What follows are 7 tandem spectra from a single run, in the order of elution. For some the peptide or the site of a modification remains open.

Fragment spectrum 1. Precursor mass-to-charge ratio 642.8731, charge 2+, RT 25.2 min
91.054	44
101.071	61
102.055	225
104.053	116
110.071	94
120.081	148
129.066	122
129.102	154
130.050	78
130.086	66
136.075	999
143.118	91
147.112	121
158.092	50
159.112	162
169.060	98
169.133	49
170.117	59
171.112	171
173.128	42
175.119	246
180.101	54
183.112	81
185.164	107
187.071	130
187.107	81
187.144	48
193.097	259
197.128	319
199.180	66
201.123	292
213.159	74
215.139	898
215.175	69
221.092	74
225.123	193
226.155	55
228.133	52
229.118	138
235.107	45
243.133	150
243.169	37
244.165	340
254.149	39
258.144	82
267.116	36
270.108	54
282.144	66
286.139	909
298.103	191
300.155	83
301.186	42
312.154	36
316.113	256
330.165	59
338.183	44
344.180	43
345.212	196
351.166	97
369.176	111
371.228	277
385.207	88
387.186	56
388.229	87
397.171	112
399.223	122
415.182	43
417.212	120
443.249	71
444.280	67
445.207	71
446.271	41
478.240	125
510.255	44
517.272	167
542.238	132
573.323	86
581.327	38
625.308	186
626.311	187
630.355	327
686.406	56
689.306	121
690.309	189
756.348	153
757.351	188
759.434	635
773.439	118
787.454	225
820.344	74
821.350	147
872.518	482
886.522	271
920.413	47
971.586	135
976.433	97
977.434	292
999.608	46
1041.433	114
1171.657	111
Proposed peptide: none found

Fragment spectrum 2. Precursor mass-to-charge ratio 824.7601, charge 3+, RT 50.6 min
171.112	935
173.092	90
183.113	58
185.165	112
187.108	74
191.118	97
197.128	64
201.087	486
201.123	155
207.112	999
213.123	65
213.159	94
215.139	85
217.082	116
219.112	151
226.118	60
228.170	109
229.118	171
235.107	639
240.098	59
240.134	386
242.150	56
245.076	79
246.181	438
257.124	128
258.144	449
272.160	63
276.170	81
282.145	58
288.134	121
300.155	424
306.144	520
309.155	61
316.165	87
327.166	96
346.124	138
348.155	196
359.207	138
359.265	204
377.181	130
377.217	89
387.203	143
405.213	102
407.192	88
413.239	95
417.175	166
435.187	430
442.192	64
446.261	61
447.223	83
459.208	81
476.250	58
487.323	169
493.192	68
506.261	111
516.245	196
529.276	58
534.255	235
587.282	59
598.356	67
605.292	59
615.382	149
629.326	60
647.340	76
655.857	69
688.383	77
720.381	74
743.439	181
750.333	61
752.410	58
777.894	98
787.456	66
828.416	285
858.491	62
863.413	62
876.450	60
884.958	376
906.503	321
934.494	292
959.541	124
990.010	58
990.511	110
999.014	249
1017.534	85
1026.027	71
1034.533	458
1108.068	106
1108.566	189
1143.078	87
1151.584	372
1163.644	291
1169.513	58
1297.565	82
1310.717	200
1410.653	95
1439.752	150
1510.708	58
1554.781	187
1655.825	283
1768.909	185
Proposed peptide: AVSFAEVLTDEFKQ(+0.98)YQQQIVK (prob. 99%)
What each peak is:
  171.112 b2+
  173.092 internal-AE-CO
  185.165 internal-VL-CO
  187.108 internal-VS
  191.118 internal-FA-CO
  197.128 internal-LT-H2O
  201.087 internal-AE
  201.123 internal-EV-CO
  207.112 internal-SF-CO
  213.159 internal-VL
  215.139 internal-LT
  217.082 internal-TD
  219.112 internal-FA
  228.170 y2-H2O+
  229.118 internal-EV
  235.107 internal-SF
  240.134 b3-H2O+
  242.150 internal-QI
  245.076 internal-DE
  246.181 y2+
  257.124 internal-QQ
  258.144 b3+
  276.170 internal-FK
  282.145 internal-AEV-H2O
  288.134 internal-SFA-H2O
  300.155 internal-AEV
  306.144 internal-SFA
  346.124 internal-TDE
  348.155 internal-FAE
  359.265 y3+
  377.217 a4+
  387.203 b4-H2O+
  405.213 b4+
  413.239 internal-AEVL
  435.187 internal-SFAE
  447.223 internal-FAEV
  459.208 internal-LTDE
  476.250 b5+
  487.323 y4+
  493.192 internal-TDEF
  534.255 internal-EFKQ(+0.98)
  587.282 b6-H2O+
  598.356 y5-NH3+
  605.292 b6+
  615.382 y5+
  647.340 y10-NH3++
  655.857 y10++
  720.381 y11++
  743.439 y6+
  777.894 y12++
  828.416 y13++
  876.450 y14-NH3++
  884.958 y14++
  906.503 y7+
  934.494 y15++
  990.010 y16-H2O++
  990.511 y16-H2O++ isotope
  999.014 y16++
  1026.027 y17-NH3++
  1034.533 y17++
  1108.068 y18++
  1108.566 y18++ isotope
  1143.078 y19-NH3++
  1151.584 y19++
  1163.644 y9+
  1310.717 y10+
  1439.752 y11+
  1554.781 y12+
  1655.825 y13+
  1768.909 y14+

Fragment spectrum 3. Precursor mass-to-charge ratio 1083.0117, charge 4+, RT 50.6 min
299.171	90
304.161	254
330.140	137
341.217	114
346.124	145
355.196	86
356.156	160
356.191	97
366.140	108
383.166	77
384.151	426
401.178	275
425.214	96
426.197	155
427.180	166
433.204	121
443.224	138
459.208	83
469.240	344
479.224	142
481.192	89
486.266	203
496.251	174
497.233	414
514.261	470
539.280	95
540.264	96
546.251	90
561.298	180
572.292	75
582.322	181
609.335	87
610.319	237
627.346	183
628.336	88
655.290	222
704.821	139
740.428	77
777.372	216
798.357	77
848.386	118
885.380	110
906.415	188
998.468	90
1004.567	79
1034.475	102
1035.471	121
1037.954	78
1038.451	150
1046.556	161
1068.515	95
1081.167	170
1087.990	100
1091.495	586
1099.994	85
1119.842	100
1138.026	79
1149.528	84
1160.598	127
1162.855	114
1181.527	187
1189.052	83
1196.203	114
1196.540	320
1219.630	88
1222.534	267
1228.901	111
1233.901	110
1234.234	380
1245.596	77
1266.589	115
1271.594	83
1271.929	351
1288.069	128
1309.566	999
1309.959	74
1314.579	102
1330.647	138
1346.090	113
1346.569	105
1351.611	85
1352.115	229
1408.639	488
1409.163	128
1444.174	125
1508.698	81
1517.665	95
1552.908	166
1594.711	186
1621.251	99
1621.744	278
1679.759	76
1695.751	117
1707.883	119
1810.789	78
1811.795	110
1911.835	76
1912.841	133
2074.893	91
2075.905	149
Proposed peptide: ASGANILLTEDPEEAIKDADVVYTDTWVSMGQESEKEER isolated at M+3 (prob. 99%)
What each peak is:
  299.171 internal-ANI
  304.161 y2+
  330.140 internal-SGAN
  341.217 internal-NIL
  346.124 internal-TED
  356.191 internal-GANI
  383.166 b5-H2O+
  384.151 b5-NH3+
  401.178 b5+
  427.180 internal-PEEA
  433.204 y3+
  459.208 internal-LTED
  481.192 internal-YTDT
  486.266 a6+
  496.251 b6-H2O+
  497.233 b6-NH3+
  514.261 b6+
  540.264 internal-PEEAI
  546.251 y9++
  561.298 y4+
  609.335 b7-H2O+
  610.319 b7-NH3+
  627.346 b7+
  655.290 y11++
  704.821 y12++
  740.428 b8+
  777.372 y6+
  848.386 y14++
  906.415 y7+
  1034.475 y8+
  1035.471 y8+ isotope
  1037.954 y17++
  1038.451 y17++ isotope
  1068.515 b11-NH3+
  1081.167 y28+++
  1091.495 y9+
  1196.203 y31+++
  1196.540 y31+++ isotope
  1222.534 y10+
  1233.901 y32+++
  1234.234 y32+++ isotope
  1271.594 y33+++
  1271.929 y33+++ isotope
  1309.566 y11+
  1351.611 y23++
  1352.115 y23++ isotope
  1408.639 y12+
  1594.711 y13+
  1621.251 y28++
  1621.744 y28++ isotope
  1695.751 y14+
  1810.789 y15+
  1811.795 y15+ isotope
  1911.835 y16+
  1912.841 y16+ isotope
  2074.893 y17+
  2075.905 y17+ isotope

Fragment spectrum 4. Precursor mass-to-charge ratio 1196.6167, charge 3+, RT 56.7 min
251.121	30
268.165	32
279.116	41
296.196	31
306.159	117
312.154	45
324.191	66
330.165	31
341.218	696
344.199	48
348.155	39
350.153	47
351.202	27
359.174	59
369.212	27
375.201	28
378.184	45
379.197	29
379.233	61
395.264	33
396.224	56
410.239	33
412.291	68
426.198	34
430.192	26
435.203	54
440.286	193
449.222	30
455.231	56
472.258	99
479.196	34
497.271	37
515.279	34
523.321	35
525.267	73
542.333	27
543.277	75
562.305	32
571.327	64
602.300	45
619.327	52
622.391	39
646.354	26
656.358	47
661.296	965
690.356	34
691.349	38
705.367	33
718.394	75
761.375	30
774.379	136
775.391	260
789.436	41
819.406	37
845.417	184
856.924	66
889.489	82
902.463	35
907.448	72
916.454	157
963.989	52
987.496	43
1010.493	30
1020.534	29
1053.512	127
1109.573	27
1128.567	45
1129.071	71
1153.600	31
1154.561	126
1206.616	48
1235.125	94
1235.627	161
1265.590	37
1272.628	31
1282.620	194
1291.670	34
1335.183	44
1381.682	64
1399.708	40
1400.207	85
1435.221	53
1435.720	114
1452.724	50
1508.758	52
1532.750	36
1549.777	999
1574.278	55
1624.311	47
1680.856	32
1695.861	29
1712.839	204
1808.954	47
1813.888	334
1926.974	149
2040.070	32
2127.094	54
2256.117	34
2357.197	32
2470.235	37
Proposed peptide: VQLVMFAESLGGVESLITYPAVQTHAAIPEEMR isolated at M+1 (prob. 99%)
What each peak is:
  251.121 internal-MF-CO
  268.165 internal-PAV
  279.116 internal-MF
  306.159 y2+
  312.154 internal-ESL-H2O
  324.191 b3-NH3+
  330.165 internal-ESL
  341.218 b3+
  344.199 internal-LVM
  348.155 internal-FAE
  350.153 internal-MFA
  378.184 internal-VMF
  396.224 internal-PAVQ
  412.291 a4+
  435.203 y3+
  440.286 b4+
  449.222 internal-VMFA
  472.258 internal-QLVM
  479.196 internal-MFAE
  497.271 internal-PAVQT
  571.327 b5+
  661.296 y5+
  691.349 y12++
  718.394 b6+
  774.379 y6+
  775.391 y14++
  789.436 b7+
  845.417 y7+
  856.924 y15++
  907.448 y16++
  916.454 y8+
  963.989 y17++
  987.496 b9-H2O+
  1020.534 y18++
  1053.512 y9+
  1128.567 y20++
  1129.071 y20++ isotope
  1154.561 y10+
  1206.616 y22++
  1235.125 y23++
  1235.627 y23++ isotope
  1265.590 y11-NH3+
  1282.620 y11+
  1291.670 y24++
  1335.183 y25++
  1381.682 y12+
  1399.708 y26++
  1400.207 y26++ isotope
  1435.221 y27++
  1435.720 y27++ isotope
  1452.724 y13+
  1508.758 y28++
  1532.750 y14-NH3+
  1549.777 y14+
  1574.278 y29++
  1712.839 y15+
  1813.888 y16+
  1926.974 y17+
  2040.070 y18+
  2127.094 y19+
  2256.117 y20+

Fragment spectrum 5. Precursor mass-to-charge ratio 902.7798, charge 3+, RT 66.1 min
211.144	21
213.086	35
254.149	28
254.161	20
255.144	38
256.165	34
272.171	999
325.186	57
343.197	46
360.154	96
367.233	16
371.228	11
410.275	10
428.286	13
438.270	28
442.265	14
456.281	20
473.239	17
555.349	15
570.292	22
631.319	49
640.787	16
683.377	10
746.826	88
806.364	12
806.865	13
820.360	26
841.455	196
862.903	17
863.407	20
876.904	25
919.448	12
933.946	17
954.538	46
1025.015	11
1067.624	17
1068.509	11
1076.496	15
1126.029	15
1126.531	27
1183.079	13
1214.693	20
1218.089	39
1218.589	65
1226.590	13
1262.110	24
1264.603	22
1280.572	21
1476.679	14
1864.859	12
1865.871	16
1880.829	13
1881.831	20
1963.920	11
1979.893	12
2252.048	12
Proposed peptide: AIASLVSDEELNPDFILPLPFDPR with a calcium ion in place of two protons (+37.947 Da); the site is not settled (prob. 40%)
What each peak is:
  211.144 internal-LP
  213.086 internal-PD
  254.161 y2-H2O+
  255.144 y2-NH3+
  256.165 b3+
  272.171 y2+
  325.186 b4-H2O+
  343.197 b4+
  360.154 internal-PDF
  371.228 internal-ASLV
  428.286 a5+
  438.270 b5-H2O+
  456.281 b5+
  473.239 internal-PDFI
  555.349 b6+
  570.292 internal-PLPFD
  631.319 y5+
  683.377 internal-PDFILP
  841.455 y7+
  954.538 y8+
  1067.624 y9+
  1076.496 y18++
  1126.029 y19++
  1126.531 y19++ isotope
  1214.693 y10+
  1280.572 b12+
  1865.871 b17+

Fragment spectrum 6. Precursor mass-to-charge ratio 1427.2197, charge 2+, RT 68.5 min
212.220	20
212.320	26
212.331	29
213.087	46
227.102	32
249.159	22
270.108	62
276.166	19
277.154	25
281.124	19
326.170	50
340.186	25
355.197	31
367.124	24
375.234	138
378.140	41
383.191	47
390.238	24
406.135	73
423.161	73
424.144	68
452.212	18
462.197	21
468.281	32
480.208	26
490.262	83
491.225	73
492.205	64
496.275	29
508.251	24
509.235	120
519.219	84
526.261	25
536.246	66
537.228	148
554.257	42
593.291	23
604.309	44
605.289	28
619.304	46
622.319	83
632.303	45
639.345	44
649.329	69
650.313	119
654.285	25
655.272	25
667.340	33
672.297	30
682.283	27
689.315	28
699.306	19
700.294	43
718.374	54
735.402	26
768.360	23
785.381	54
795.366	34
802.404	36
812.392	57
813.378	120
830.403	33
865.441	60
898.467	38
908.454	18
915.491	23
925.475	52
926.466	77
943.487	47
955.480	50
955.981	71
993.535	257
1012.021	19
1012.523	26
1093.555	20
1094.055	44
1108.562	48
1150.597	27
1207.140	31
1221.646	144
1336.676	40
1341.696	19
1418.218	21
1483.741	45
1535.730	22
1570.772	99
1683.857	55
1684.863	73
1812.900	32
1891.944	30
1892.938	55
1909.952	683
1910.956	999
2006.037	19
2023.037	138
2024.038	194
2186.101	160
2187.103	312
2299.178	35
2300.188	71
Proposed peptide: GNGPDLIYLPELSFDIDKFVEDVTR isolated at M+1 (prob. 99%)
What each peak is:
  213.087 internal-PD
  227.102 internal-PE
  249.159 internal-IY-CO
  270.108 internal-GPD
  276.166 y2+
  277.154 internal-IY
  326.170 internal-PDL
  340.186 internal-LPE
  375.234 y3+
  383.191 internal-GPDL
  390.238 internal-LIY
  423.161 b5-H2O+
  424.144 b5-NH3+
  490.262 y4+
  526.261 a6+
  536.246 b6-H2O+
  537.228 b6-NH3+
  554.257 b6+
  619.304 y5+
  639.345 a7+
  649.329 b7-H2O+
  650.313 b7-NH3+
  667.340 b7+
  689.315 internal-PELSFD
  718.374 y6+
  802.404 a8+
  812.392 b8-H2O+
  813.378 b8-NH3+
  830.403 b8+
  865.441 y7+
  915.491 a9+
  925.475 b9-H2O+
  926.466 b9-NH3+
  943.487 b9+
  955.480 y16++
  955.981 y16++ isotope
  993.535 y8+
  1012.021 y17++
  1012.523 y17++ isotope
  1093.555 y18++
  1094.055 y18++ isotope
  1108.562 y9+
  1221.646 y10+
  1336.676 y11+
  1418.218 precursor-NH3++
  1483.741 y12+
  1570.772 y13+
  1683.857 y14+
  1684.863 y14+ isotope
  1812.900 y15+
  1891.944 y16-H2O+
  1892.938 y16-NH3+
  1909.952 y16+
  1910.956 y16+ isotope
  2023.037 y17+
  2024.038 y17+ isotope
  2186.101 y18+
  2187.103 y18+ isotope
  2299.178 y19+
  2300.188 y19+ isotope

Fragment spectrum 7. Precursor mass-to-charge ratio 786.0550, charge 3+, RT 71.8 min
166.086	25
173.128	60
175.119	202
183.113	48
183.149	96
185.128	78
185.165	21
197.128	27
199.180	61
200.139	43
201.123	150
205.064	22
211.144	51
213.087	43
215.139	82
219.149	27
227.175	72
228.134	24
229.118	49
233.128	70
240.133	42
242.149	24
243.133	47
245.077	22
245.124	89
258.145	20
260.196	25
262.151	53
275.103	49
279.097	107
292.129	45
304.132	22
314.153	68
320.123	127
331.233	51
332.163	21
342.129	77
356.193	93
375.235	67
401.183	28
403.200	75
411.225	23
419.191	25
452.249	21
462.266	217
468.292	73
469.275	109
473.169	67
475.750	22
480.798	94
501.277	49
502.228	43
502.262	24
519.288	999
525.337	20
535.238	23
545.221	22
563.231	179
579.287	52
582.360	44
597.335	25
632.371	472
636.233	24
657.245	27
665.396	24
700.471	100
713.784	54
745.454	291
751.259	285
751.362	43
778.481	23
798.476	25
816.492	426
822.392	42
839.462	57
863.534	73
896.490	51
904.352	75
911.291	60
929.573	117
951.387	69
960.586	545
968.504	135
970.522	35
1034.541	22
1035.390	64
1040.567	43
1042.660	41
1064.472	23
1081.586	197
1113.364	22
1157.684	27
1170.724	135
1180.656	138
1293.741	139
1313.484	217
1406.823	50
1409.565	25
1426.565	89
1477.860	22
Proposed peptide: VTMAC(+57.02)PDEMYDLLALLGSISR isolated at M+1 (prob. 99%)
What each peak is:
  173.128 a2+
  175.119 y1+
  183.113 b2-H2O+
  185.128 internal-LA
  199.180 internal-LL-CO
  201.123 b2+
  213.087 internal-PD
  227.175 internal-LL
  229.118 internal-DL
  240.133 internal-LGS-H2O
  245.077 internal-DE
  245.124 y2-NH3+
  258.145 internal-LGS
  262.151 y2+
  279.097 internal-YD
  304.132 internal-TMA
  314.153 b3-H2O+
  332.163 b3+
  342.129 internal-PDE
  375.235 y3+
  403.200 b4+
  462.266 y4+
  473.169 internal-PDEM
  501.277 y5-H2O+
  502.262 y5-NH3+
  519.288 y5+
  535.238 a5+
  545.221 b5-H2O+
  563.231 b5+
  632.371 y6+
  636.233 internal-PDEMY
  745.454 y7+
  751.259 internal-PDEMYD
  798.476 y8-H2O+
  816.492 y8+
  904.352 b8+
  929.573 y9+
  1035.390 b9+
  1042.660 y10+
  1157.684 y11+
  1313.484 b11+
  1426.565 b12+

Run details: A cellulose-degrading, methane-producing microbial consortium (SEM1b) enriched from a biogas reactor was grown on spruce cellulose and sampled over its life cycle at eight time points in triplicate flasks. Metaproteomics, with metatranscriptomics and metabolomics, was used to estimate absolute protein and RNA levels and protein-to-RNA ratios per population over time. Sample conditions: organism: SEM1b microbial consortium (Ruminiclostridium thermocellum, Coprothermobacter proteolyticus, Methanothermobacter thermautotrophicus and others); material: cells from culture; medium: spruce cellulose medium; time: 18 h. Enzyme: trypsin. Note that the data were acquired on Q Exactive with HCD fragmentation.